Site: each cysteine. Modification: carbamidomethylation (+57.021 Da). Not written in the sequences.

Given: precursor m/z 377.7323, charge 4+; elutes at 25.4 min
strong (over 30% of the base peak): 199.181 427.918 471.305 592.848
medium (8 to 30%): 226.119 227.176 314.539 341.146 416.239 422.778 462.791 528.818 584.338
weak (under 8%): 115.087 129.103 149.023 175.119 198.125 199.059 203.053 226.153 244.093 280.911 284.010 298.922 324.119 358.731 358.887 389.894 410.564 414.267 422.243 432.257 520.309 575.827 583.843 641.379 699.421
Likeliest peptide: LLPQDPKKRASVR - 0.99
Calculated mass: 1506.8994 Da; Error: +0.4 ppm; Explained intensity: 87%; Backbone bonds with an ion: 8 of 12; From protein: Maleylacetoacetate isomerase (GSTZ1, O43708); Protein positions: 88-100; Organism: Homo sapiens; Precursor neutral mass: 1506.900 Da; Order not shown by the fragments: K8-R9, A10-V12
Peak assignments: {"y1": 175.119, "internal PQ-28": 198.125, "a2": 199.181, "internal PQ": 226.119, "b2": 227.176, "internal QD": 244.093, "y8(3+)": 314.539, "internal PQD": 341.146, "y6(2+)": 358.731, "y7-17(2+)": 414.267, "y7(2+)": 422.778, "y11(3+)": 427.918, "y4": 432.257, "y8-17(2+)": 462.791, "y8(2+)": 471.305, "y9-17(2+)": 520.309, "y9(2+)": 528.818, "y10-18(2+)": 583.843, "y10-17(2+)": 584.338, "y10(2+)": 592.848, "y11(2+)": 641.379, "y6-17": 699.421}

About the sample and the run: Sample: Homo sapiens. Digest: trypsin. How were the ions fragmented? By HCD.